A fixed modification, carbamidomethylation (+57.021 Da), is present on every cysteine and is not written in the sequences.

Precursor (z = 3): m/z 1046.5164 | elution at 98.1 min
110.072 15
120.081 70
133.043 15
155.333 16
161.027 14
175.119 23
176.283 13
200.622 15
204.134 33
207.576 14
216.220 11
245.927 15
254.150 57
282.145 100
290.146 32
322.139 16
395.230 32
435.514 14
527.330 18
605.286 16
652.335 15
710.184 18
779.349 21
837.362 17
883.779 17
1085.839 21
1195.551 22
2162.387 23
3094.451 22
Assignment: SSFITALAGELEHSICLLSLTDSSLSDDR
Probability correct: 0.60
Precursor neutral mass: 3136.527 Da
Fragment annotation: 120.081 = Imm-F, 290.146 = y2, 175.119 = y1, 1195.551 = y11, 779.349 = y7, 605.286 = y5, 322.139 = b3, 133.043 = Imm-C(cam), 110.072 = Imm-H

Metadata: The biological source of the sample is Mus musculus. Conditions of this sample: strain: C57BL/6J; material: hippocampus; time: 7 days after status epilepticus induction. Digestion protease: trypsin. The mass spectrometer was Q Exactive.